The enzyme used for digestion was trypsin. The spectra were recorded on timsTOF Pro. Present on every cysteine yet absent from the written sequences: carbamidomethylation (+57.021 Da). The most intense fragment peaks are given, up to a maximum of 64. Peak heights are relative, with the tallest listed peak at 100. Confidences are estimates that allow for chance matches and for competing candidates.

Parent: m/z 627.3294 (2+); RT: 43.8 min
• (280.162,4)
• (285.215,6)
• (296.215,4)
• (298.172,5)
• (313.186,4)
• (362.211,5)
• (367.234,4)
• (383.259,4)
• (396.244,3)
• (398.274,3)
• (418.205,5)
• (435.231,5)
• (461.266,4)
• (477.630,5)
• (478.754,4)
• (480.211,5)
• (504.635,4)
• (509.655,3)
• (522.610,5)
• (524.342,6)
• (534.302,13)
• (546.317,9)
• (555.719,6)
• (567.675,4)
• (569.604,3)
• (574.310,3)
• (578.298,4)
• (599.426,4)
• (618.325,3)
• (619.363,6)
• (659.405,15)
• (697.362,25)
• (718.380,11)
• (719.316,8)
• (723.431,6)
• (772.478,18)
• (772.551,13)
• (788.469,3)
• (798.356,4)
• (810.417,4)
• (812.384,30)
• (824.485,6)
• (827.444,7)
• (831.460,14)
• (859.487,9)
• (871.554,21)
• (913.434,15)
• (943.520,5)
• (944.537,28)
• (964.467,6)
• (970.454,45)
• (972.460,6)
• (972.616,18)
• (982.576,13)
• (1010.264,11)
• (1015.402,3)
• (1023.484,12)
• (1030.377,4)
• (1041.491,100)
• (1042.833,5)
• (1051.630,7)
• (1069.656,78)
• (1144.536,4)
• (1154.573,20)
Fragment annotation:
| m/z | ion |
|---|---|
| 435.231 | y3 |
| 534.302 | y4 |
| 697.362 | y5 |
| 812.384 | y6 |
| 913.434 | y7 |
| 970.454 | y8 |
| 1041.491 | y9 |
| 1154.573 | y10 |
| 418.205 | y3-NH3 |
| 1023.484 | y9-H2O |
| 964.467 | b9-H2O |
| 618.325 | parent-H2O++ |
Candidates:
1) VLAGTDYVYPR [99%]
PTMs: none | Chemical formula: C58H88N14O17 | Calculated monoisotopic mass: 1252.6452 Da | Precursor error: -0.7 ppm | Share of listed intensity explained: 39% | Bonds covered: 8 of 10 | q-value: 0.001